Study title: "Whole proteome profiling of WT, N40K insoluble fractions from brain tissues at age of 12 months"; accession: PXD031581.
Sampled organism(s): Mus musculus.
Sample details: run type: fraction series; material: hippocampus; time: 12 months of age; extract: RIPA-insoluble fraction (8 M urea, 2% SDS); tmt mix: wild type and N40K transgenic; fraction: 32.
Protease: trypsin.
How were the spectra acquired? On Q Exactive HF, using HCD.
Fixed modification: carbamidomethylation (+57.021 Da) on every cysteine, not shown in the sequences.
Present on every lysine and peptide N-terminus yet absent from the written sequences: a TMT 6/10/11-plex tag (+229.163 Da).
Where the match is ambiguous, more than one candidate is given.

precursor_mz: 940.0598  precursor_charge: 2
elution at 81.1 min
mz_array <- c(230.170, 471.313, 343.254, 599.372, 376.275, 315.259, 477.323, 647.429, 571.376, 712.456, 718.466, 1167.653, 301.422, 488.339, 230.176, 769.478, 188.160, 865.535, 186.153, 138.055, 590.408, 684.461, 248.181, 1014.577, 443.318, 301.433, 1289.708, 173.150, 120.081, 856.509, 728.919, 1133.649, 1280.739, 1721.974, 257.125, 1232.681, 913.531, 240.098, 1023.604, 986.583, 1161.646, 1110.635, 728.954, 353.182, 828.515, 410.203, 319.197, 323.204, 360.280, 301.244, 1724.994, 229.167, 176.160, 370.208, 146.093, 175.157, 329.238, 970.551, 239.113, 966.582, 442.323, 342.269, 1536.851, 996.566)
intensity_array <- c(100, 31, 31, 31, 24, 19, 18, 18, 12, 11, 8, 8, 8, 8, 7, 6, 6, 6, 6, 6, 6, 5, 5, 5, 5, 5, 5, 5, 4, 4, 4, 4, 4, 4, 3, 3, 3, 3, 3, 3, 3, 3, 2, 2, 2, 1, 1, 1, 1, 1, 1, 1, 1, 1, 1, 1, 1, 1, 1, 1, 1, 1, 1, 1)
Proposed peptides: {"IQQLGSGTFAGLTK": 0.99}
Chemical formula: C79[13C]8H145N19[15N]2O24; Monoisotopic mass: 1878.0980 Da; Precursor error: +3.7 ppm; Matched intensity: 82%; Backbone bonds with an ion: 13 of 13; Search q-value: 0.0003; Organism: Mus musculus; Order taken from the database: none
Annotated peaks:
376.275	y1+
477.323	y2+
590.408	y3+
647.429	y4+
718.466	y5+
865.535	y6+
966.582	y7+
1023.604	y8+
1110.635	y9+
1167.653	y10+
1280.739	y11+
1536.851	y13+
343.254	b1+
471.313	b2+
599.372	b3+
712.456	b4+
769.478	b5+
856.509	b6+
913.531	b7+
1014.577	b8+
1161.646	b9+
1232.681	b10+
1289.708	b11+
996.566	b8-H2O+
315.259	a1+
443.318	a2+
571.376	a3+
684.461	a4+
828.515	a6+
986.583	a8+
1133.649	a9+
257.125	QQ internal
370.208	QQL internal
120.081	immonium F
230.170	whole tag